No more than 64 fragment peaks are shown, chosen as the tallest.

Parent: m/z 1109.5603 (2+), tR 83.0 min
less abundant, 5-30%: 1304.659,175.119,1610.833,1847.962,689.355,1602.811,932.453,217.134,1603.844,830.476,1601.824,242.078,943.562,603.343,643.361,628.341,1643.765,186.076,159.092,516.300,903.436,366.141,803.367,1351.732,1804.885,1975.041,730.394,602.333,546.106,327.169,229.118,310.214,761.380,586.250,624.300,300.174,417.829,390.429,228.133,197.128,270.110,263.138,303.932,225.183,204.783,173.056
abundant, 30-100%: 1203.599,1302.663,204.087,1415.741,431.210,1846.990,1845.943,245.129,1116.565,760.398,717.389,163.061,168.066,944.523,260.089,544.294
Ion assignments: 175.119 [y1+] | 602.333 [y5+] | 689.355 [y6+] | 760.398 [y7+] | 944.523 [y9+] | 1116.565 [y11+] | 1203.599 [y12+] | 1302.663 [y13+] | 1415.741 [y14+] | 1601.824 [y15+] | 1845.943 [y17+] | 173.056 [b2+] | 260.089 [b3+] | 803.367 [b7+] | 242.078 [b3-H2O+] | 431.210 [int(PFW)] | 544.294 [int(IPFW)] | 643.361 [int(PFWIV)] | 730.394 [int(PFWIVS)] | 159.092 [imm. W]
Top candidate: DGSIPFWIVSGDAIASGEQLR
How sure: firm, 99%
Modified residues: none | Formula: C99H152N26O32 | Theoretical neutral mass: 2217.1066 Da | Explained intensity: 47% | Bonds covered: 13 of 20 | Neutral mass: 2217.106 Da

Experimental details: The runs appear to be proteomic (1 µg total) injections of what may be sand samples, possibly extracted with acetic acid. They fall into two groups (e1 and e2) with three runs each. Proteolytic enzyme: trypsin. The method of fragmentation was HCD.